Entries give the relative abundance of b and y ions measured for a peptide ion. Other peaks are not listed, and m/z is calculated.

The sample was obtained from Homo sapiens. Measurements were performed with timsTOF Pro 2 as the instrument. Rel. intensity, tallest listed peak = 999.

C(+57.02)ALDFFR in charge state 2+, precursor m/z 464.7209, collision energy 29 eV
322.1874 | 425 <y2>
345.1591 | 276 <b3>
469.2558 | 999 <y3>
584.2827 | 700 <y4>
697.3668 | 815 <y5>
768.4039 | 287 <y6>

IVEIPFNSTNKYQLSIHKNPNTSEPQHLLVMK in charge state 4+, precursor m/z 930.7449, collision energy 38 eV
342.2024 | 999 <b3>
377.2217 | 208 <y3>
455.2864 | 104 <b4>
483.2837 | 635 <y8^2>
490.3058 | 219 <y4>
552.3392 | 531 <b5>
698.8663 | 302 <y12^2>
740.4487 | 448 <y6>
767.8986 | 219 <b13^2>
804.4141 | 489 <y14^2>
900.4825 | 104 <b8>
965.5601 | 312 <y8>
993.0282 | 323 <b17^2>
1037.0491 | 416 <y18^2>
1114.0972 | 281 <b19^2>
1115.5731 | 916 <b10>
1181.6348 | 593 <y10>
1303.1996 | 125 <y22^2>
1378.2062 | 479 <b24^2>
1396.7253 | 250 <y12>
1454.2609 | 270 <y25^2>
1511.2823 | 135 <y26^2>

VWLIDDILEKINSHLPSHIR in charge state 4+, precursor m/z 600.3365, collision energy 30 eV
286.1550 | 539 <b2>
288.2030 | 428 <y2>
361.7190 | 396 <y6^2>
399.2391 | 174 <b3>
425.2619 | 444 <y3>
430.2485 | 190 <y7^2>
512.2939 | 872 <y4>
530.7859 | 380 <y9^2>
587.3280 | 856 <y10^2>
609.3467 | 698 <y5>
651.3755 | 919 <y11^2>
722.4308 | 333 <y6>
772.4388 | 190 <y13^2>
859.4897 | 412 <y7>
944.0078 | 396 <y16^2>
944.0223 | 999 <b16^2>
946.5217 | 602 <y8>
1057.0918 | 190 <y18^2>
1060.5647 | 745 <y9>
1301.7437 | 714 <y11>

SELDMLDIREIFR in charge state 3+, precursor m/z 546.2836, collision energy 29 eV
217.0819 | 584 <b2>
417.2532 | 999 <y6^2>
531.3087 | 123 <y8^2>
596.8290 | 618 <y9^2>
654.3425 | 573 <y10^2>
710.8845 | 123 <y11^2>
720.4152 | 685 <y5>

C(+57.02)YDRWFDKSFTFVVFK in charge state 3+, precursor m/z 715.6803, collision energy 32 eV
393.2496 | 230 <y3>
586.2531 | 269 <b8^2>
609.3319 | 999 <y10^2>
639.3865 | 768 <y5>
740.4341 | 487 <y6>
926.4298 | 692 <b14^2>
1043.4039 | 333 <b7>

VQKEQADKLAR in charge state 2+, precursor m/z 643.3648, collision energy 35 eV
485.2718 | 511 <b4>
487.3351 | 697 <y4>
602.3621 | 232 <y5>
613.3304 | 651 <b5>
673.3992 | 767 <y6>
801.4577 | 999 <y7>
927.4894 | 627 <b8>
930.5003 | 465 <y8>
1058.5953 | 790 <y9>
1111.6106 | 256 <b10>

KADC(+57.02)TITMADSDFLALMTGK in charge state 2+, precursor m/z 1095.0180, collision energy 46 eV
315.1663 | 185 <b3>
436.2224 | 999 <y4>
549.3065 | 721 <y5>
576.2446 | 537 <b5>
620.3436 | 962 <y6>
689.3287 | 204 <b6>
733.4277 | 389 <y7>
880.4961 | 407 <y8>
921.4169 | 684 <b8>
992.4540 | 481 <b9>
1082.5551 | 759 <y10>
1197.5820 | 943 <y11>
1309.5399 | 740 <b12>
1399.6595 | 389 <y13>

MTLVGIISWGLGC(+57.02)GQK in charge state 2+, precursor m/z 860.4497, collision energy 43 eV
233.0954 | 152 <b2>
346.1795 | 999 <b3>
445.2479 | 164 <b4>
492.2235 | 291 <y4>
502.2694 | 329 <b5>
549.2449 | 266 <y5>
615.3535 | 278 <b6>
662.3290 | 253 <y6>
719.3505 | 531 <y7>
728.4375 | 139 <b7>
905.4298 | 126 <y8>
992.4619 | 455 <y9>
1105.5459 | 670 <y10>
1218.6300 | 569 <y11>
1228.6759 | 126 <b12>
1275.6514 | 557 <y12>
1374.7198 | 126 <y13>

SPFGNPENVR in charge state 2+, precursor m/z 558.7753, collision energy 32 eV
332.1605 | 597 <b3>
388.2303 | 208 <y3>
389.1819 | 375 <b4>
503.2249 | 389 <b5>
517.2729 | 999 <y4>
614.3256 | 694 <y5>
728.3686 | 708 <y6>
785.3900 | 652 <y7>
932.4584 | 791 <y8>